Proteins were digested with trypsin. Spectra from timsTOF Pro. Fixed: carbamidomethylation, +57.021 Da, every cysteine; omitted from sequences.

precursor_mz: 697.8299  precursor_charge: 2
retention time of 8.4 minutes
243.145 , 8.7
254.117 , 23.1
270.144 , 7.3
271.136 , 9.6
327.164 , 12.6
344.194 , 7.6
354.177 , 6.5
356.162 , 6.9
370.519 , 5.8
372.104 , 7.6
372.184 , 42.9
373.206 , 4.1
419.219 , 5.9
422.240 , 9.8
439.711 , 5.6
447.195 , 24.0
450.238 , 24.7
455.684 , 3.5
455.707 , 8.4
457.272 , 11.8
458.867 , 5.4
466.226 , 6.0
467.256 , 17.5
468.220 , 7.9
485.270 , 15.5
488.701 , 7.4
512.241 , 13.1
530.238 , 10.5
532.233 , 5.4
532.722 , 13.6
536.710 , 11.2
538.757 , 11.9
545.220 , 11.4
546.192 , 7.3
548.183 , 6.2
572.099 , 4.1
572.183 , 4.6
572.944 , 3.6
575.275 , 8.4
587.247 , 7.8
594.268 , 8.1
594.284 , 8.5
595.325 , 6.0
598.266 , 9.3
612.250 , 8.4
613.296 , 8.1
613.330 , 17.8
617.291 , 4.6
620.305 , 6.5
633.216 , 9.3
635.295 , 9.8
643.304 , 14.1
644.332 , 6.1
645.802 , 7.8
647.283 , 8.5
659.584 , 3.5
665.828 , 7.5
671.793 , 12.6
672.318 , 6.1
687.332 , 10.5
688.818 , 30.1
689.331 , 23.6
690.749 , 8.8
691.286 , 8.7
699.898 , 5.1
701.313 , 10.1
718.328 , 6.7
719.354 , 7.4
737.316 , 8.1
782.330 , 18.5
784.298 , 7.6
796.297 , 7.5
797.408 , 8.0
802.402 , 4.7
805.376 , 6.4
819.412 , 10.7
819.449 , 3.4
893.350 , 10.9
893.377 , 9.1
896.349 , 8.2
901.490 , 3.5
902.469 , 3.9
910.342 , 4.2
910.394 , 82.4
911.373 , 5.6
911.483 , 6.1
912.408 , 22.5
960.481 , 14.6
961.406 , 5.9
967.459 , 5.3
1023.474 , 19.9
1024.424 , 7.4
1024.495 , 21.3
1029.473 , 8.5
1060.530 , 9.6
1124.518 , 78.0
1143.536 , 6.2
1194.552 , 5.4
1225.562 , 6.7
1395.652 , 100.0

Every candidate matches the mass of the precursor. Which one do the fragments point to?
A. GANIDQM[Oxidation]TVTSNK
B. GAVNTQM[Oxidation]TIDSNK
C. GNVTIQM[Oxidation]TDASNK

GNVTIQM[Oxidation]TDASNK, labeled C. Matched fragment ions of the b and y series: 0 for A, 1 for B and 12 for C.

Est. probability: 99%
Marked peaks:
243.145 → a3
254.117 → b3-NH3
271.136 → b3
344.194 → a4
354.177 → b4-H2O
372.184 → b4
419.219 → y4
447.195 → y8-NH3^2+
455.707 → y8^2+
457.272 → a5
467.256 → b5-H2O
485.270 → b5
512.241 → y9^2+
595.325 → b6-H2O
613.330 → b6
617.291 → y6-H2O
635.295 → y6
665.828 → precursor-CH4SO^2+
688.818 → precursor-H2O^2+
689.331 → precursor-NH3^2+
718.328 → y7-CH4SO
782.330 → y7
797.408 → b8-CH4SO
893.377 → y8-NH3
910.394 → y8
1023.474 → y9
1029.473 → b10-H2O
1124.518 → y10